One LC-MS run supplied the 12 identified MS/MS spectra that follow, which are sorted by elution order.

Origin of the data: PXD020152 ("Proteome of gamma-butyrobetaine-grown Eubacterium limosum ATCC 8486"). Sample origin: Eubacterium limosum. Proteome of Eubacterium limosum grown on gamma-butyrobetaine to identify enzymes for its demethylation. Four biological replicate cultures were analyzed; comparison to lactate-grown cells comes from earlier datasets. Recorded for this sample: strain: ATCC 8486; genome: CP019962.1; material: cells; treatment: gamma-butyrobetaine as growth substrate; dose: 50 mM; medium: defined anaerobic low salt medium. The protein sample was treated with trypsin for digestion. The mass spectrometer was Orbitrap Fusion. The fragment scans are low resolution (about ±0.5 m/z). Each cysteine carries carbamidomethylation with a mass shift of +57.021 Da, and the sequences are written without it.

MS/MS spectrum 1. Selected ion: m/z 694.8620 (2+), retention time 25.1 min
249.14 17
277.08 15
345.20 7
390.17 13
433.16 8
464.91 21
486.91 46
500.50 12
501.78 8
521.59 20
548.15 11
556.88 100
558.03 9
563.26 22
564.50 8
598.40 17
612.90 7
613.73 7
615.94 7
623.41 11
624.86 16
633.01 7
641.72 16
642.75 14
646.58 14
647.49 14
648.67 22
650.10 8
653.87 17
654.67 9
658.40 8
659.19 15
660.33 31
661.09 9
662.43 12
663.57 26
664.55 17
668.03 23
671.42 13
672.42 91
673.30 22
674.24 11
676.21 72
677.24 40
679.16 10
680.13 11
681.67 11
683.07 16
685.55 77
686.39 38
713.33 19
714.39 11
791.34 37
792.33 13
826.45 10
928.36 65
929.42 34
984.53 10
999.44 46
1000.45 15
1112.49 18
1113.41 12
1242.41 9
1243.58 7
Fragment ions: 563.26 y6, 676.21 y7 +L, 791.34 y8 +D, 928.36 y9 +H, 464.91 y9++, 999.44 y10 +A, 1112.49 y11 +L, 556.88 y11++, 277.08 b2 +YL, 390.17 b3 +L, 598.40 b5 +AH, 713.33 b6 +D, 826.45 b7 +L, 984.53 b9 +GT, 658.40 y7-H2O, 612.90 b12-H2O++, 249.14 a2, 433.16 a4 or b8-H2O++, 685.55 precursor-H2O++, 677.24 y7 M+1, 714.39 b6 M+1, 792.33 y8 M+1, 929.42 y9 M+1, 1000.45 y10 M+1, 1113.41 y11 M+1
Candidate: YLLAHDLGTSGNK [99%]
Share of listed intensity explained: 52%; Order taken from the database: Y1-L2, G8-T9, S10-K13

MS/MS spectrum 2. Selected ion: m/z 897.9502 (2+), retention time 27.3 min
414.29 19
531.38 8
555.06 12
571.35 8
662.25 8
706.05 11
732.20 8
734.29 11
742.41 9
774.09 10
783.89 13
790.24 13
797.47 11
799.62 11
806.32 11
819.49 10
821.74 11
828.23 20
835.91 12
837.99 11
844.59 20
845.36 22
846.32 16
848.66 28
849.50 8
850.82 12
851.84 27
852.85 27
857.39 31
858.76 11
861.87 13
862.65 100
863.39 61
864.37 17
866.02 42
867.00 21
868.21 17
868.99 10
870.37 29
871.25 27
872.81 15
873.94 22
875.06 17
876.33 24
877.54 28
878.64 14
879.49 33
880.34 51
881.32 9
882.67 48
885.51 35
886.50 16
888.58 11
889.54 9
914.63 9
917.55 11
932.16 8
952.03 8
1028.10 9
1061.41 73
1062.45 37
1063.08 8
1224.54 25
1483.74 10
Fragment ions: 790.24 y6, 877.54 y7 +S, 1061.41 y9 +PS, 531.38 y9++, 1224.54 y10 +Y, 706.05 y11++ +W, 783.89 y13++ +GV, 848.66 y14++ +E, 571.35 b5, 734.29 b6 +Y, 1483.74 b13, 878.64 y7 M+1, 1062.45 y9 M+1
Candidate: VEGVWYPSSEVHIHR [90%]
Share of listed intensity explained: 22%; Order taken from the database: G3-V4, P7-S8, E10-I13, H14-R15

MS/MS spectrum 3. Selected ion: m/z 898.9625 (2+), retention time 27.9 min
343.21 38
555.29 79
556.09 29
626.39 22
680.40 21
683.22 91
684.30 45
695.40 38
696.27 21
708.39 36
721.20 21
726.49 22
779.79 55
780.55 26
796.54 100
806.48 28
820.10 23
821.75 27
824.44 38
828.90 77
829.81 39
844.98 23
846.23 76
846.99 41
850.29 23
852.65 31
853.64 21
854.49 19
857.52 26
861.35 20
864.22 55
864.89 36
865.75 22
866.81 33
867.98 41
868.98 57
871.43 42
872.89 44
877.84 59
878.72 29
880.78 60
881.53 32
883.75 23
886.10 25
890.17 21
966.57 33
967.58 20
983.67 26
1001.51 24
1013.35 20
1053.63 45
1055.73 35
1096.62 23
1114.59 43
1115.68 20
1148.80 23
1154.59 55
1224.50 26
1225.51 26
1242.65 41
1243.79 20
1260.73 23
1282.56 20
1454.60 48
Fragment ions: 343.21 y3 +PAR, 555.29 y5 +PD, 626.39 y6 +A, 683.22 y7 +G, 796.54 y8 +I, 966.57 y10 +GI, 1053.63 y11 +S, 1154.59 y12 +T, 1282.56 y14 +GA, 721.20 y16++ +GT, 1001.51 b12, 1114.59 b13 +I, 1242.65 b15 +GA, 1454.60 b17 +PD, 726.49 b9-H2O, 1096.62 b13-H2O, 890.17 precursor-H2O++, 684.30 y7 M+1, 967.58 y10 M+1, 1115.68 b13 M+1, 1243.79 b15 M+1
Candidate: LGADGTGATSGIIGAPDPAR [99%]
Share of listed intensity explained: 36%; Order taken from the database: L1-D4, G5-T6, G7-A8, G11-I12, P16-D17, P18-R20

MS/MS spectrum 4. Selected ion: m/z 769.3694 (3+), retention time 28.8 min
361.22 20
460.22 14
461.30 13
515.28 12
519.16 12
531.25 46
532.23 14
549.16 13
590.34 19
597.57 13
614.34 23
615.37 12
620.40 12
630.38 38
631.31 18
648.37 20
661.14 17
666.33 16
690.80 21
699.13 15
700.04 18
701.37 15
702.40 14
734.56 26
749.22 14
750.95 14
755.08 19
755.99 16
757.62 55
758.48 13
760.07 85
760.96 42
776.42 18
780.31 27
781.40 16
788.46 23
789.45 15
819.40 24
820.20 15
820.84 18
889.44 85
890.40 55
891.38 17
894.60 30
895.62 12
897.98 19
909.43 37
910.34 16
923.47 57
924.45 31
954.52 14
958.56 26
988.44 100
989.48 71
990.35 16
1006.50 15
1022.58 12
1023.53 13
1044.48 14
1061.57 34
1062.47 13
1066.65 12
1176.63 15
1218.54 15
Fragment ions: 519.16 y4, 666.33 y5 +F, 780.31 y6 +N, 909.43 y7 +E, 1022.58 y8 +L, 897.98 y15++, 954.52 y16++ +I, 1061.57 y18++ +DV, 614.34 b11++, 820.84 b15++, 894.60 b16++ +F, 958.56 b17++ +Q, 1066.65 b19++ +TD, 648.37 y5-H2O, 781.40 y6 M+1, 910.34 y7 M+1
Candidate: AIDVINKDNEDGLENFQTDR [99%]
Share of listed intensity explained: 21%; Order taken from the database: A1-I2, D3-V4, N6-D11, T18-D19

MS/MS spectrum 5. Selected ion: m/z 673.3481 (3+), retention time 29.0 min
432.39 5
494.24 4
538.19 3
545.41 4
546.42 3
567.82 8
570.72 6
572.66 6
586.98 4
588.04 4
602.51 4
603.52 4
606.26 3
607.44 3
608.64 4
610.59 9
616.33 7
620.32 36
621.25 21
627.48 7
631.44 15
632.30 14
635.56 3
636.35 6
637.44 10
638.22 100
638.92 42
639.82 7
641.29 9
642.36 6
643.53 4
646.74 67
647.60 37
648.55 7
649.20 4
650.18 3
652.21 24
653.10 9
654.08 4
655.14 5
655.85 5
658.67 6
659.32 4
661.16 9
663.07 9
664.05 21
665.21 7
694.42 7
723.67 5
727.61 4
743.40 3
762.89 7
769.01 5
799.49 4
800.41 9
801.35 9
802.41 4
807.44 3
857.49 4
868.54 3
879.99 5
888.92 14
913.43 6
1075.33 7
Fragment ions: 494.24 y4, 694.42 y6 +EA, 807.44 y7 +L, 646.74 y11++, 888.92 y15++, 663.07 b11++, 637.44 y11-H2O++
Candidate: LKEINEHFEALEAIM(ox)SK [90%]
Share of listed intensity explained: 17%; Order taken from the database: L1-K2, E3-E6, H7-A10, E12-A13, I14-K17

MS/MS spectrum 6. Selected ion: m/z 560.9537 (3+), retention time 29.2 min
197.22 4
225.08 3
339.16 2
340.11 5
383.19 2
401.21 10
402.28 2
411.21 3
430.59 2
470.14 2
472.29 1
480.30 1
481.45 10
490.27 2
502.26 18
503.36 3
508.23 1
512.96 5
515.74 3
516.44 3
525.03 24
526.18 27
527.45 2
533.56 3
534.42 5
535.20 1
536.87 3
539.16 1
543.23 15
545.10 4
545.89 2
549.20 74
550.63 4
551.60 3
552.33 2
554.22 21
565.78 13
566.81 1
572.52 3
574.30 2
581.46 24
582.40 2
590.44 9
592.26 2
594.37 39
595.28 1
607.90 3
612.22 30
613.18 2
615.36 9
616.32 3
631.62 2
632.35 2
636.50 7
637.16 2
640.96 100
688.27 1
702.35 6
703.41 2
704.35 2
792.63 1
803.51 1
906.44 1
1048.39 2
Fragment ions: 401.21 y3 +PER, 502.26 y4 +T, 615.36 y5 +I, 702.35 y6 +S, 590.44 b11++, 640.96 b12++ +T, 536.87 y10-H2O++, 481.45 b9-H2O++, 525.03 b10-H2O++, 581.46 b11-H2O++, 402.28 y3 M+1, 503.36 y4 M+1, 616.32 y5 M+1, 703.41 y6 M+1
Candidate: QYDAIISSTSITPER [90%]
Share of listed intensity explained: 41%; Order taken from the database: Q1-T9, P13-R15

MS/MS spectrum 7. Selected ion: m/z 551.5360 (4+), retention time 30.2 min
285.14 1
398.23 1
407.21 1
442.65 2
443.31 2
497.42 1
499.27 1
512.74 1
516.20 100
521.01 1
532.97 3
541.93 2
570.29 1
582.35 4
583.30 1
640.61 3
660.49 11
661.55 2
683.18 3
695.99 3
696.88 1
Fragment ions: 532.97 y9++, 582.35 y10++ +V, 660.49 y12++ +GV, 695.99 y13++ +A, 640.61 y19+++, 683.18 y20+++ +Q
Candidate: GVQISGEAAAGVVAERPEMFGK [90%]
Share of listed intensity explained: 18%; Order taken from the database: G1-V2, I4-A9, G11-V12, A14-K22

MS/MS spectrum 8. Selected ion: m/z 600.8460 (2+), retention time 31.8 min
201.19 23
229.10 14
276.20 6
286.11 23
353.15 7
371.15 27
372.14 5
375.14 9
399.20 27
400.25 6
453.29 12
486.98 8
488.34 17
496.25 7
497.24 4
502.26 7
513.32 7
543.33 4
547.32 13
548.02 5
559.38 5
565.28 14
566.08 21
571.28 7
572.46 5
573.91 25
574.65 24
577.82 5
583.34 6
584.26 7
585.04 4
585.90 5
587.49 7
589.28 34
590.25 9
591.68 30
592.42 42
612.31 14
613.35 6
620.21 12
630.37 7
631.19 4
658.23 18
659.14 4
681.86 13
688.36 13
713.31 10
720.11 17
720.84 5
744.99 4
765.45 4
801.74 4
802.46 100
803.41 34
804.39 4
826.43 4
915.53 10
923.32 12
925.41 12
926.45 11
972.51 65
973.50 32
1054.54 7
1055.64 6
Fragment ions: 276.20 y2 +EK, 375.14 y3 +V, 488.34 y4 +L, 589.28 y5 +T, 688.36 y6 +V, 802.46 y7 +N, 915.53 y8 +I, 972.51 y9 +G, 543.33 y10++ +L, 229.10 b2 +DL, 286.11 b3 +G, 399.20 b4 +I, 513.32 b5 +N, 612.31 b6 +V, 713.31 b7 +T, 826.43 b8 +L, 925.41 b9 +V, 1054.54 b10 +E, 571.28 y5-H2O, 496.25 b5-NH3, 201.19 a2, 371.15 a4, 591.68 precursor-H2O++, 400.25 b4 M+1, 590.25 y5 M+1, 613.35 b6 M+1, 803.41 y7 M+1, 973.50 y9 M+1
Candidate: DLGINVTLVEK [99%]
Share of listed intensity explained: 61%; Order taken from the database: none

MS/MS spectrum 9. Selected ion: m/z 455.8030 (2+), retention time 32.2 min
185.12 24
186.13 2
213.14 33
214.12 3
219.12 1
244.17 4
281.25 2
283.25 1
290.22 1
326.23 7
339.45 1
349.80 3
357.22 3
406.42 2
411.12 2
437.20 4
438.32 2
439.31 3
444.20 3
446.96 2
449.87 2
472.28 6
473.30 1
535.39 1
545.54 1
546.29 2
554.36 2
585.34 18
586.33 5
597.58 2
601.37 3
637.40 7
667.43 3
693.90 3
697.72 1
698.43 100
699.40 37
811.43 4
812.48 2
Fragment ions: 244.17 y2 +PK, 357.22 y3 +I, 472.28 y4 +D, 585.34 y5 +L, 698.43 y6 +L, 349.80 y6++, 811.43 y7 +L, 406.42 y7++, 213.14 b2 +VL, 326.23 b3 +L, 439.31 b4 +L, 554.36 b5 +D, 667.43 b6 +I, 185.12 a2, 473.30 y4 M+1, 586.33 y5 M+1, 699.40 y6 M+1, 812.48 y7 M+1
Candidate: VLLLDIPK [99%]
Share of listed intensity explained: 84%; Order taken from the database: P7-K8

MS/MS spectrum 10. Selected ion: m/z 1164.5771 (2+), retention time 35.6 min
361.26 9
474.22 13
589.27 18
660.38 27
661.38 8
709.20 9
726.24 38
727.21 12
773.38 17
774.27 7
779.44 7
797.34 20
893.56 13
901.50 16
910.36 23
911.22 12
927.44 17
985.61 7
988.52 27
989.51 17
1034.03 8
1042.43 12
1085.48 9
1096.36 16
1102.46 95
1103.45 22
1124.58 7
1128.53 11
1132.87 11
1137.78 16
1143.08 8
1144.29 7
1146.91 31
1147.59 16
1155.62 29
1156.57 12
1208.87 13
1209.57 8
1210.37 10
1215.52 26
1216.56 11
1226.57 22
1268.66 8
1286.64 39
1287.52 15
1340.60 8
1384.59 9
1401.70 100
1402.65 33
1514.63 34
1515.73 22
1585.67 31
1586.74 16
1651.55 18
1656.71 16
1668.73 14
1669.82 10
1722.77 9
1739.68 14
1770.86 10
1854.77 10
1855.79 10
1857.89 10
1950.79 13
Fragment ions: 361.26 y3 +DAR, 474.22 y4 +L, 589.27 y5 +D, 660.38 y6 +A, 773.38 y7 +I, 901.50 y8 +Q, 988.52 y9 +S, 1102.46 y10 +N, 1215.52 y11 +I, 1286.64 y12 +A, 1401.70 y13 +D, 1514.63 y14 +I, 1585.67 y15 +A, 1656.71 y16 +A, 1770.86 y17 +N, 1857.89 y18 +S, 927.44 b9, 1042.43 b10 +D, 1226.57 b12 +AI, 1340.60 b13 +N, 1668.73 b16 +SQI, 1854.77 b18 +AD, 1268.66 y12-H2O, 1384.59 y13-NH3, 726.24 b7-NH3, 797.34 b8-NH3, 910.36 b9-NH3, 1209.57 b12-NH3, 1722.77 b17-NH3, 1085.48 y10-NH3 or a11, 1155.62 precursor-H2O++, 661.38 y6 M+1, 727.21 b7-NH3 M+1, 774.27 y7 M+1, 911.22 b9-NH3 M+1, 989.51 y9 M+1, 1103.45 y10 M+1, 1216.56 y11 M+1, 1287.52 y12 M+1, 1402.65 y13 M+1, 1515.73 y14 M+1, 1586.74 y15 M+1, 1669.82 b16 M+1, 1855.79 b18 M+1
Candidate: QVNESNAAIDAINSQIADLDAR [99%]
Share of listed intensity explained: 79%; Order taken from the database: Q1-E4, D20-R22

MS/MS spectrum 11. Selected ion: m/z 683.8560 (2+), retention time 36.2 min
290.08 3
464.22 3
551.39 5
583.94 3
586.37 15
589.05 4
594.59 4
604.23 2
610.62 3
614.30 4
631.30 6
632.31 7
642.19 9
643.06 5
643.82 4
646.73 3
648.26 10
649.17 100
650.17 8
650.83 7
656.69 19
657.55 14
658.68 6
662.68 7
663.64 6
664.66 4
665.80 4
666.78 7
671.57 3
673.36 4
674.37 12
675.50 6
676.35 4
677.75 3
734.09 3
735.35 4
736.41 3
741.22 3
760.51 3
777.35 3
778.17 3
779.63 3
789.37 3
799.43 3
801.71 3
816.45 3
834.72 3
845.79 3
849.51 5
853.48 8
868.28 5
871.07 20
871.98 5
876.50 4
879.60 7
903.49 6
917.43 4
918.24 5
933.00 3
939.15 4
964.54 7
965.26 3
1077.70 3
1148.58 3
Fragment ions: 464.22 y4, 551.39 y5 +S, 849.51 y8 +NAI, 964.54 y9 +D, 1077.70 y10 +L, 1148.58 y11 +A, 290.08 b3 +SMA, 632.31 b6 +LDN, 816.45 b8 +AI, 903.49 b9 +S, 614.30 b6-H2O, 799.43 b8-NH3
Candidate: SMALDNAISGFLK [90%]
Share of listed intensity explained: 12%; Order taken from the database: S1-M2, A7-I8, G10-K13

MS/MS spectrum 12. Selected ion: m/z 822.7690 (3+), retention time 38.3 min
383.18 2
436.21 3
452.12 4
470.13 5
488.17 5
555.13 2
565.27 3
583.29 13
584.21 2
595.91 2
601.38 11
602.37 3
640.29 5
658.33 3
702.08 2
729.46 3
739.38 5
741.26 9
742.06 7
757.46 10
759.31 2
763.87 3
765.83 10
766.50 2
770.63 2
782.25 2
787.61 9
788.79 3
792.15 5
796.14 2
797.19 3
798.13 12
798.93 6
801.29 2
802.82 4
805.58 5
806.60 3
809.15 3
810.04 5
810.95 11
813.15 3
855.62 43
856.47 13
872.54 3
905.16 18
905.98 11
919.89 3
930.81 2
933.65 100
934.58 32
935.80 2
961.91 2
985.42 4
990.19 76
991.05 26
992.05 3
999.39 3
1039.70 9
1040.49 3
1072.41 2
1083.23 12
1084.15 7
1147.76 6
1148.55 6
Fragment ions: 741.26 y13++, 798.13 y14++ +L, 855.62 y15++ +D, 905.16 y16++ +V, 933.65 y17++ +G, 990.19 y18++ +L, 1039.70 y19++ +V, 1083.23 y20++ +S, 1147.76 y21++ +E, 765.83 y21+++, 488.17 b5, 601.38 b6 +L, 658.33 b7 +G, 757.46 b8 +V, 872.54 b9 +D, 985.42 b10 +L, 583.29 b6-H2O, 640.29 b7-H2O, 739.38 b8-H2O, 810.95 b16-H2O++, 584.21 b6-H2O M+1, 602.37 b6 M+1
Candidate: TAESVLGVDLPDEQIAGFINHIK [90%]
Share of listed intensity explained: 63%; Order taken from the database: T1-A2, P11-K23